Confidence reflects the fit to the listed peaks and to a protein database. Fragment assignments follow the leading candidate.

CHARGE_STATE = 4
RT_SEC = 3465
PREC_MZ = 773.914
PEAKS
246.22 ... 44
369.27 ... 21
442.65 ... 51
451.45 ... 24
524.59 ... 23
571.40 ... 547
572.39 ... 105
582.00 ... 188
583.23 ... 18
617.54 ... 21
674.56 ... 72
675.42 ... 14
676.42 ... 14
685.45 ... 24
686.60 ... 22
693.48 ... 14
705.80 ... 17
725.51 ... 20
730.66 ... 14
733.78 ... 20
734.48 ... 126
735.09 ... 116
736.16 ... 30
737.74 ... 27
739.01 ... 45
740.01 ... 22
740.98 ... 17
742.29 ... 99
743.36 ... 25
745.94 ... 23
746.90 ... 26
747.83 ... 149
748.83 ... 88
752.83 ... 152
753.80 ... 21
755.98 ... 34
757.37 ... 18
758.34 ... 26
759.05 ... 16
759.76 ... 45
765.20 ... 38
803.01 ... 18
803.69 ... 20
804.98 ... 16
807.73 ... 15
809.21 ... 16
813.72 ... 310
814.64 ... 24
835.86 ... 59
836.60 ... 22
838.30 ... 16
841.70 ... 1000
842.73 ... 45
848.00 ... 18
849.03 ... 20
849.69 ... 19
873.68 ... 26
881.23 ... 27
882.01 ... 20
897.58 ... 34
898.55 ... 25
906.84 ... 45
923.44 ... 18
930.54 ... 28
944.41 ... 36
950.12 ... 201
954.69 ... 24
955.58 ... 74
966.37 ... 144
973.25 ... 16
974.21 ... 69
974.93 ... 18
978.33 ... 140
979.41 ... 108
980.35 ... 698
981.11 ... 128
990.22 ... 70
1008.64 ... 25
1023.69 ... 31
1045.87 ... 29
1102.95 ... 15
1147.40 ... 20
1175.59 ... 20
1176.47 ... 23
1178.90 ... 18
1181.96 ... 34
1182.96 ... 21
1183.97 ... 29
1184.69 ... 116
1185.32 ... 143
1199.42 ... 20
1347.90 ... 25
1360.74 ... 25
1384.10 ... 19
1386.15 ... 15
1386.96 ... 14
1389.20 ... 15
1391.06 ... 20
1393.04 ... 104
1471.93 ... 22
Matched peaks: 246.22: y2 | 369.27: b1²⁺ | 571.40: y5 | 572.39: y5 M+1 | 582.00: b4²⁺ | 617.54: b5²⁺ | 674.56: b6²⁺ | 734.48: y10²⁺ | 755.98: b7²⁺ | 813.72: b8²⁺ | 841.70: b13³⁺ or b9²⁺ | 873.68: y12²⁺ | 930.54: y13²⁺ | 950.12: b16³⁺ | 966.37: y14²⁺ | 978.33: y8 | 979.41: y8 M+1 | 1023.69: y15²⁺ | 1347.90: b6
Match: [TMTpro]-K[TMTpro]FYDANYDGK[TMTpro]EYDPVEAR
Confidence in the match: firm
Modified residues: a TMTpro tag on the N-terminus, a TMTpro tag on K1 and a TMTpro tag on K10 | Molecular formula: C122[13C]21H213N27[15N]6O42 | Theoretical neutral mass: 3091.6073 Da | Matched intensity: 47% | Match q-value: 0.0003 | Order not shown by the fragments: F2-Y3, G9-K10, E11-D13, P14-E16, A17-R18

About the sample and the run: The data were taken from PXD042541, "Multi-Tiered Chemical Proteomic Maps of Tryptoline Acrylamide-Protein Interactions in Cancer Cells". Sample: Homo sapiens. Proteins were cut into peptides with trypsin. Fragmentation: CID. MS2 resolution: low (0.5 m/z tolerance).